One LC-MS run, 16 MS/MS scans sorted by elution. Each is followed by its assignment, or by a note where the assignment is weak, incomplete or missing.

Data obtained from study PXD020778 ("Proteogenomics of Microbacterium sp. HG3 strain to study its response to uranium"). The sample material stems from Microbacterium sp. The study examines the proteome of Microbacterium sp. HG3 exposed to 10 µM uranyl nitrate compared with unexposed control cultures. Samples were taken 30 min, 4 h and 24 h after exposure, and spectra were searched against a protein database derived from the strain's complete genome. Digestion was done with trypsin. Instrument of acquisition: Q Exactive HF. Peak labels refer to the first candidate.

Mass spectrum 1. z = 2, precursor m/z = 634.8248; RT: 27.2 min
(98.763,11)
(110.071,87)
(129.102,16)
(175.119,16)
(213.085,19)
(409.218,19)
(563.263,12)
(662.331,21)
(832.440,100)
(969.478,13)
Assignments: 175.119: y1 +R | 563.263: y4 +EMQ | 662.331: y5 +V | 832.440: y7 +GL | 969.478: y8 +H | 409.218: b8-H2O 2+ | 110.071: imm(H)
Candidates:
#1 LADHGLVEMQR, 99%
Calculated monoisotopic mass: 1267.6343 Da; Share of listed intensity explained: 85%; Precursor neutral mass: 1267.635 Da

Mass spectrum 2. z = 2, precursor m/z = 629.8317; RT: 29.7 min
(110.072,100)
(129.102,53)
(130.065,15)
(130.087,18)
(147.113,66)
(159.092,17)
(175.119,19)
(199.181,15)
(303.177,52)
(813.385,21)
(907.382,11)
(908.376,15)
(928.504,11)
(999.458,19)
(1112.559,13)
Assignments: 147.113: y1 +K | 813.385: b7 | 999.458: b8 +W | 1112.559: b9 +L | 129.102: y1-H2O | 130.087: y1-NH3 | 159.092: imm(W)
Candidates:
#1 GEQNRVEWLK, 90%
Calculated monoisotopic mass: 1257.6466 Da; Share of listed intensity explained: 47%; Precursor neutral mass: 1257.649 Da

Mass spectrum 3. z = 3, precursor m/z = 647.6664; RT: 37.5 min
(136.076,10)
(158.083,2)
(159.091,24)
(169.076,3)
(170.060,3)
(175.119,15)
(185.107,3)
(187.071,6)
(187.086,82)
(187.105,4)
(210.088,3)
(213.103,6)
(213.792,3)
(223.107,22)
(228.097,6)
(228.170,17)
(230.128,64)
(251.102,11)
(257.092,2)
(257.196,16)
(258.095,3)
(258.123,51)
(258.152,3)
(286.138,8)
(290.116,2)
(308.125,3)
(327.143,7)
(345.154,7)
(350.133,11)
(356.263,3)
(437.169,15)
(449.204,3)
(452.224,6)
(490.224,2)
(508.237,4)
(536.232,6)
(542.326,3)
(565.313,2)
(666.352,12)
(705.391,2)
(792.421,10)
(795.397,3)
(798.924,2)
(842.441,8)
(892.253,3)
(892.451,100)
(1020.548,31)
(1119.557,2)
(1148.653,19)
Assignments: 175.119: y1 +R | 452.224: y3 +NY | 565.313: y4 +I | 666.352: y5 +T | 795.397: y6 +E | 892.451: y7 +P | 1020.548: y8 +K | 1148.653: y9 +K | 798.924: y13 2+ | 842.441: y14 2+ +S | 258.123: b2 +AW | 345.154: b3 +S | 327.143: b3-H2O | 230.128: a2 | 187.071: internal GE | 223.107: internal SY-CO | 228.170: internal VK | 251.102: internal SY | 257.196: internal KK | 286.138: internal GEV | 308.125: internal SYG | 350.133: internal YGE | 356.263: internal VKK | 437.169: internal SYGE | 449.204: internal YGEV | 136.076: imm(Y) | 159.091: imm(W)
Candidates:
#1 AWSYGEVKKPETINYR, 99%
Calculated monoisotopic mass: 1939.9792 Da; Share of listed intensity explained: 75%; Precursor neutral mass: 1939.977 Da

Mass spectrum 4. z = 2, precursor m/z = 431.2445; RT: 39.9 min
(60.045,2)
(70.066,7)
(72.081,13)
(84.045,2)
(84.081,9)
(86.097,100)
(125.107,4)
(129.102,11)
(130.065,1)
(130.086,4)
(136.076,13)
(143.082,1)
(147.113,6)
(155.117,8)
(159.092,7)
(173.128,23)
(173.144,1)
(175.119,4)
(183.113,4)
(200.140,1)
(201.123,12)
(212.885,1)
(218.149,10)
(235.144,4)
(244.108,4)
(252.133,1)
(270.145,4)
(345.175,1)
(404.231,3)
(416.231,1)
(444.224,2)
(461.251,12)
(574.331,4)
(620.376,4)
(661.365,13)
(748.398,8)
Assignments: 147.113: y1 +K | 218.149: y2 +A | 404.231: y3 +W | 461.251: y4 +G | 574.331: y5 +I | 661.365: y6 +S | 748.398: y7 +S | 201.123: b2 +LS | 129.102: y1-H2O | 130.086: y1-NH3 | 200.140: y2-H2O | 444.224: y4-NH3 | 183.113: b2-H2O | 270.145: b3-H2O | 173.128: a2 | 244.108: internal GW | 345.175: internal SSIG | 60.045: imm(S) | 84.081: imm(K-NH3) | 86.097: imm(L/I) | 159.092: imm(W)
Candidates:
#1 LSSIGWAK, 99%
Calculated monoisotopic mass: 860.4756 Da; Share of listed intensity explained: 79%; Precursor neutral mass: 860.474 Da

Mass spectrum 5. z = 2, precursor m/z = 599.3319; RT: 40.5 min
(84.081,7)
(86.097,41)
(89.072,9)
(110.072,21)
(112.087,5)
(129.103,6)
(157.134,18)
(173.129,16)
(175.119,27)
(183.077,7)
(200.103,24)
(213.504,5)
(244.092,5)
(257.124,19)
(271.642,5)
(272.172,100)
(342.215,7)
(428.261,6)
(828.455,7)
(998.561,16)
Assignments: 175.119: y1 +R | 272.172: y2 +P | 828.455: y8 | 998.561: y10 +GI | 200.103: b2 +AQ | 257.124: b3 +G | 183.077: b2-NH3 | 86.097: imm(L/I) | 112.087: imm(R-NH3)
Candidates:
#1 AQGIGATVIDPR, 90%
Calculated monoisotopic mass: 1196.6513 Da; Share of listed intensity explained: 70%; Precursor neutral mass: 1196.649 Da

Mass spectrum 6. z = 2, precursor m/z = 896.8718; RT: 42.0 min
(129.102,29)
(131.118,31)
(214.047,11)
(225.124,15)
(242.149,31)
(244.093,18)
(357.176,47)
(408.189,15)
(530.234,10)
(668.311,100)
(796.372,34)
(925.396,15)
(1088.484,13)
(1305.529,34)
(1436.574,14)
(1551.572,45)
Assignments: 408.189: y3 +C(+57.02)TK | 668.311: y5 +PY | 796.372: y7 +GA | 925.396: y8 +E | 1088.484: y9 +Y | 1305.529: y11 +GC(+57.02) | 1436.574: y12 +M | 1551.572: y13 +D | 242.149: b2 +IQ | 357.176: b3 +D | 129.102: y1-H2O | 225.124: b2-NH3 | 244.093: internal QD
Candidates:
#1 IQDMGC(+57.02)YEGAPYC(+57.02)TK, 99%
Calculated monoisotopic mass: 1791.7266 Da; Share of listed intensity explained: 89%; Precursor neutral mass: 1791.729 Da

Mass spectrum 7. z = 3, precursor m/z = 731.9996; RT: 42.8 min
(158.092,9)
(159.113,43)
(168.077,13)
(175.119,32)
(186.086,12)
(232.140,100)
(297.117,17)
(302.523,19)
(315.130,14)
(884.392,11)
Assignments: 175.119: y1 +R | 232.140: y2 +G | 186.086: b2 +QG | 315.130: b3 +E | 168.077: b2-H2O | 297.117: b3-H2O | 158.092: a2
Candidates:
#1 QGELPSEYREASEEELDGR, 60%
#2 anything else, 40%
Precursor neutral mass: 2192.977 Da

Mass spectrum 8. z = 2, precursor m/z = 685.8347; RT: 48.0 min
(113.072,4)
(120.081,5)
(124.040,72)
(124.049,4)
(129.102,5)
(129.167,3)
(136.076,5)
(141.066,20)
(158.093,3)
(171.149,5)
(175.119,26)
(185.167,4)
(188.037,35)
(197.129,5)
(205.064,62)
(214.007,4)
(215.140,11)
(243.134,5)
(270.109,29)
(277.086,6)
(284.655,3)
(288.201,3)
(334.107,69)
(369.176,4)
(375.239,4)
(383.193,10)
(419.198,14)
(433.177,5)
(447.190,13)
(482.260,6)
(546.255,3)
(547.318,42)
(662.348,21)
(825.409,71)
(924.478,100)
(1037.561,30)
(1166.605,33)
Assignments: 175.119: y1 +R | 288.201: y2 +L | 375.239: y3 +S | 547.318: y5 +TA | 662.348: y6 +D | 825.409: y7 +Y | 924.478: y8 +V | 1037.561: y9 +I | 1166.605: y10 +E | 205.064: b2 +GM(+15.99) | 334.107: b3 +E | 447.190: b4 +I | 546.255: b5 +V | 158.093: y1-NH3 | 141.066: b2-CH4SO | 270.109: b3-CH4SO | 383.193: b4-CH4SO | 482.260: b5-CH4SO | 419.198: a4 | 215.140: internal EI-CO | 243.134: internal EI | 277.086: internal M(+15.99)E | 136.076: imm(Y)
Candidates:
#1 GM(+15.99)EIVYDTASLR, 99%
Calculated monoisotopic mass: 1369.6548 Da; Share of listed intensity explained: 79%; Precursor neutral mass: 1369.655 Da

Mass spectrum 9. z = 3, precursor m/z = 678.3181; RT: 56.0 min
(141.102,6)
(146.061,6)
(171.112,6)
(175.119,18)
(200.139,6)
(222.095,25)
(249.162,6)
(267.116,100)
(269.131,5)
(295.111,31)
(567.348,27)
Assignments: 175.119: y1 +R | 567.348: y4 +HRV | 295.111: b2 +MY | 267.116: a2 | 171.112: internal LG
Candidates:
#1 MYIDLGEVAEDDDHRVR, 60%
#2 anything else, 40%
Precursor neutral mass: 2031.932 Da

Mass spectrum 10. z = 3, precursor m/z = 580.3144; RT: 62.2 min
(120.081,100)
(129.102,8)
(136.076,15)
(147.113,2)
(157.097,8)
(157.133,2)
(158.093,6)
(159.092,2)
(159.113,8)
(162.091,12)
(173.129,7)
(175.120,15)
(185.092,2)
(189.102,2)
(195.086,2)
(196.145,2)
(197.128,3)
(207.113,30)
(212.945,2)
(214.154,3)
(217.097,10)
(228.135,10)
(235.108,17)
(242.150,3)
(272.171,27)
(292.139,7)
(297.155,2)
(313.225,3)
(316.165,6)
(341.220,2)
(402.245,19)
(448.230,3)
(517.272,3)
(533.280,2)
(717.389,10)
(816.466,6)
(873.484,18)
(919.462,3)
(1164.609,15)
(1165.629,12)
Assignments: 175.120: y1 +R | 402.245: y4 +GVA | 517.272: y5 +D | 717.389: y7 +SI | 816.466: y8 +V | 873.484: y9 +G | 1164.609: y12 +PGH | 235.108: b2 +FS | 158.093: y1-NH3 | 217.097: b2-H2O | 316.165: b3-H2O | 207.113: a2 | 129.102: internal VG-CO | 157.097: internal VG | 195.086: internal GH | 228.135: internal VGA | 242.150: internal GAL | 292.139: internal PGH | 341.220: internal VGAL | 448.230: internal PGHGV | 120.081: imm(F)
Candidates:
#1 FSVGALPGHGVSIDGVAR, 90%
Calculated monoisotopic mass: 1737.9162 Da; Share of listed intensity explained: 73%; Precursor neutral mass: 1737.921 Da

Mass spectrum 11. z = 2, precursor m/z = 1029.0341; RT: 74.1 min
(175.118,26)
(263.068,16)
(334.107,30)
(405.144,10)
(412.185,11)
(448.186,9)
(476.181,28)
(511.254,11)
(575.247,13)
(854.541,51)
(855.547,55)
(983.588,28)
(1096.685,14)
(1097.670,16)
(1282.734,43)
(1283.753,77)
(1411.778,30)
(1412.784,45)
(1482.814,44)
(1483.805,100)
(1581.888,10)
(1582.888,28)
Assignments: 175.118: y1 +R | 854.541: y8 | 983.588: y9 +E | 1096.685: y10 +I | 1282.734: y12 +GE | 1411.778: y13 +E | 1482.814: y14 +A | 1581.888: y15 +V | 405.144: b4 | 476.181: b5 +A | 575.247: b6 +V | 412.185: b5-CH4SO | 511.254: b6-CH4SO | 448.186: a5 | 263.068: internal M(+15.99)D | 334.107: internal AM(+15.99)D | 855.547: y8 isotope | 1412.784: y13 isotope
Candidates:
#1 AAM(+15.99)DAVAEGEIEPGTVIVIR, 90%
Calculated monoisotopic mass: 2056.0511 Da; Share of listed intensity explained: 68%; Precursor neutral mass: 2056.054 Da

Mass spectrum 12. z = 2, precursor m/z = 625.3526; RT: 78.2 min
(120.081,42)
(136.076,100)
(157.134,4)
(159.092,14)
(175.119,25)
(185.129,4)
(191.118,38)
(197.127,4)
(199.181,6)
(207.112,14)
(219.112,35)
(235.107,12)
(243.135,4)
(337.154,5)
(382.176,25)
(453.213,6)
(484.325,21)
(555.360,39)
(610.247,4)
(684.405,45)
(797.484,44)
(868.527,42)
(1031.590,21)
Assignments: 175.119: y1 +R | 484.325: y4 +PVL | 555.360: y5 +A | 684.405: y6 +E | 797.484: y7 +L | 868.527: y8 +A | 1031.590: y9 +Y | 219.112: b2 +AF | 382.176: b3 +Y | 453.213: b4 +A | 191.118: a2 | 157.134: internal AL-CO | 185.129: internal AL | 197.127: internal PV | 207.112: internal YA-CO | 235.107: internal YA | 243.135: internal LE | 120.081: imm(F) | 136.076: imm(Y)
Candidates:
#1 AFYALEAPVLR, 99%
Calculated monoisotopic mass: 1248.6867 Da; Share of listed intensity explained: 95%; Precursor neutral mass: 1248.691 Da

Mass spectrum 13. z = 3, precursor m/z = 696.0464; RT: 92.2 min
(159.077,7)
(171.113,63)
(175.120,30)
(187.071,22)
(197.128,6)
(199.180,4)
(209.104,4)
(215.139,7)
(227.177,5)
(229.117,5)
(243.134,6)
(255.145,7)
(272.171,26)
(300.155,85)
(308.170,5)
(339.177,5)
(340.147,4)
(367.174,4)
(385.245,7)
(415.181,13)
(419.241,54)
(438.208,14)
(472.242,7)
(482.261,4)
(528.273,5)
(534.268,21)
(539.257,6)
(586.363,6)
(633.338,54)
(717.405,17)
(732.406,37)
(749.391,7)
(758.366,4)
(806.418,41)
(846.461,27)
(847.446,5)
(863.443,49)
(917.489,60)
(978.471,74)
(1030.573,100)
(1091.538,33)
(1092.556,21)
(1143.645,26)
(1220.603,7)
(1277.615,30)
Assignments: 175.120: y1 +R | 586.363: y5 | 717.405: y6 +M | 846.461: y7 +E | 917.489: y8 +A | 1030.573: y9 +L | 1143.645: y10 +I | 159.077: b2 +TG | 367.174: b4 +AH | 438.208: b5 +A | 539.257: b6 +T | 749.391: b8 +PL | 806.418: b9 +G | 472.242: b10 2+ +H | 339.177: a4 | 308.170: internal LGH
Candidates:
#1 TGAHATPLGHILAEMQVLAR, 99%
Calculated monoisotopic mass: 2085.1153 Da; Share of listed intensity explained: 35%; Precursor neutral mass: 2085.117 Da
Probable co-eluting peptide: IGELDMVVDFPR, charge 2, m/z 695.86; its peaks: 171.113: b2 | 272.171: y2 | 300.155: b3 | 419.241: y3 | 534.268: y4 | 633.338: y5 | 732.406: y6 | 863.443: y7 | 978.471: y8 | 1220.603: y10 | 1277.615: y11

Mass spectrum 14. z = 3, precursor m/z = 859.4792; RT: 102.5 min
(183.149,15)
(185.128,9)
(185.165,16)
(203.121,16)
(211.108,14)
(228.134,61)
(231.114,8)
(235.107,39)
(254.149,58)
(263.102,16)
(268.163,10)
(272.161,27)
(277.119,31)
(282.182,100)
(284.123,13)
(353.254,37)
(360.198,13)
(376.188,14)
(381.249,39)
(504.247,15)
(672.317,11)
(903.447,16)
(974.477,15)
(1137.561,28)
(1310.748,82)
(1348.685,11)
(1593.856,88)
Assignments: 1310.748: y12 | 1593.856: y15 +PAD | 228.134: b2 +VQ | 504.247: b4 +FE | 211.108: b2-NH3 | 268.163: internal VPA | 282.182: internal PAI | 284.123: internal PAD | 376.188: internal FEV | 381.249: internal VPAI
Candidates:
#1 VQFEVPAIVPADPDANVADLLVKR, 60%
#2 anything else, 40%
Precursor neutral mass: 2575.416 Da

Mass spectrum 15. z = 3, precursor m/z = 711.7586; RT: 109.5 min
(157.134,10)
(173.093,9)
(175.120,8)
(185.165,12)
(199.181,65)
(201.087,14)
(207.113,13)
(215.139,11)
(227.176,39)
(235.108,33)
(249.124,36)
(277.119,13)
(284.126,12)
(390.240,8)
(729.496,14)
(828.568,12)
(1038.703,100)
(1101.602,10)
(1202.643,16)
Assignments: 729.496: y6 | 828.568: y7 +V | 1038.703: y9 +PL | 227.176: b2 +LL | 390.240: b3 +Y | 199.181: a2 | 173.093: internal AT | 201.087: internal AE | 207.113: internal YA-CO | 235.108: internal YA
Candidates:
#1 LLYAYAEATVPLVTVILRK, 90%
Calculated monoisotopic mass: 2132.2609 Da; Share of listed intensity explained: 71%; Precursor neutral mass: 2132.254 Da

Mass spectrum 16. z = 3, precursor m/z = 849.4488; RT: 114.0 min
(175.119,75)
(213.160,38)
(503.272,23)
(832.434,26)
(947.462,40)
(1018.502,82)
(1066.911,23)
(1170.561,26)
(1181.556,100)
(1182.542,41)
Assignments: 175.119: y1 +R | 503.272: y4 +WAA | 832.434: y7 +ESL | 947.462: y8 +D | 1018.502: y9 +A | 1181.556: y10 +Y | 213.160: b2 +VL
Candidates:
#1 VLLDQGVVSGIGNIYADESLWAAR, 90%
Calculated monoisotopic mass: 2545.3177 Da; Share of listed intensity explained: 81%; Precursor neutral mass: 2545.325 Da